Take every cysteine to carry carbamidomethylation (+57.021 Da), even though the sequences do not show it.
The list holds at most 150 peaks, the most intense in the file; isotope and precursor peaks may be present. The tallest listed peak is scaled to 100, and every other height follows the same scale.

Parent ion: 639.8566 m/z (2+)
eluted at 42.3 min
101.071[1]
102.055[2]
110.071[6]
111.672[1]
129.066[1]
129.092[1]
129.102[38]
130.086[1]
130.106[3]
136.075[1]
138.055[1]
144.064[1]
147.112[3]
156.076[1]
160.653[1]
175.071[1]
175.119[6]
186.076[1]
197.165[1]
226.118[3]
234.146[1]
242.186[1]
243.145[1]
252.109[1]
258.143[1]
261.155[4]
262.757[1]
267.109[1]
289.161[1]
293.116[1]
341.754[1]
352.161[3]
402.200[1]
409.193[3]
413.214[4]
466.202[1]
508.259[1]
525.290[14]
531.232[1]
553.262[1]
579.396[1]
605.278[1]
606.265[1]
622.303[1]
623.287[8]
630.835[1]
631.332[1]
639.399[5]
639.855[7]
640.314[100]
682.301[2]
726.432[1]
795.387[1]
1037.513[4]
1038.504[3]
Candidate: KINKIEYENK (prob. 99%)
Modified residues: none
Monoisotopic mass: 1277.6980 Da
Matched intensity: 27%
Residues whose order the peaks leave open: K1-I2, N3-K4, Y7-E8
Assignments:
147.11,y1 +K
261.16,y2 +N
553.26,y4 +YE
682.30,y5 +E
795.39,y6 +I
242.19,b2 +KI
129.10,y1-H2O
130.09,y1-NH3
243.15,y2-H2O
579.40,b5-H2O
639.86,parent++
102.06,imm. E
136.08,imm. Y
130.11,y1-H2O isotope

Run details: Organism of origin: Homo sapiens. Recorded for this sample: material: ejaculated spermatozoa. Digestion: trypsin. Method used for fragmentation: HCD.